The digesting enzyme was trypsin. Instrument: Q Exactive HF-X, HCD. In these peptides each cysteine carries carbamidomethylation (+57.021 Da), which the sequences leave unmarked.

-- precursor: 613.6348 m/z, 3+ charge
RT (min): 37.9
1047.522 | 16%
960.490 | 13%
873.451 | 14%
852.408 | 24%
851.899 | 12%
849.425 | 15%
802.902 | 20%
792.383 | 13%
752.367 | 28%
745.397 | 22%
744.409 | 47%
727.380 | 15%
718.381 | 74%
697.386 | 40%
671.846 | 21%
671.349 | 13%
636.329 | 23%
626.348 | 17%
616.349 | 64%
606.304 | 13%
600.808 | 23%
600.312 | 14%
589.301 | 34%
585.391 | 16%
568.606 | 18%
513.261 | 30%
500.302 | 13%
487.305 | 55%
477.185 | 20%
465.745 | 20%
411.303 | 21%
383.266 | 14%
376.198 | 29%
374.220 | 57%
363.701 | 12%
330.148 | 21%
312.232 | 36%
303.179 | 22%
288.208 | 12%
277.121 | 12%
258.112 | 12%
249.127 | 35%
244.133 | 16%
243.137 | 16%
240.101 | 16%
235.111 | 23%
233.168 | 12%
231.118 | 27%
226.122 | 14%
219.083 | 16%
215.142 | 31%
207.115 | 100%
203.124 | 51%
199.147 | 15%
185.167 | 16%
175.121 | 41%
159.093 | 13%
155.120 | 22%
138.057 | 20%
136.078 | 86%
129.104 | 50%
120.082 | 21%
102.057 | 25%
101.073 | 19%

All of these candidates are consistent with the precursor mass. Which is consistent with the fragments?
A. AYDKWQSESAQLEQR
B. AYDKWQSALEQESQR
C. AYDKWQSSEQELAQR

C, that is, AYDKWQSSEQELAQR. Matched fragment ions of the b and y series: 8 for A, 7 for B and 12 for C.

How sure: 99%
Interpreted peaks: 101.07 immonium Q, 102.06 immonium E, 136.08 immonium Y, 159.09 immonium W, 175.12 y1, 207.12 a2, 235.11 b2, 303.18 y2, 363.70 y6-H2O++, 374.22 y3, 487.31 y4, 616.35 y5, 727.38 y6-NH3, 744.41 y6, 792.38 b6, 802.90 y13++, 873.45 y7, 960.49 y8, 1047.52 y9
Likely interfering peptide: EFAM[+15.9949]AAAM[+15.9949]NGIALHGGSR [z=3] - 277.12 b2, 376.20 y4, 513.26 y5, 626.35 y6, 697.39 y7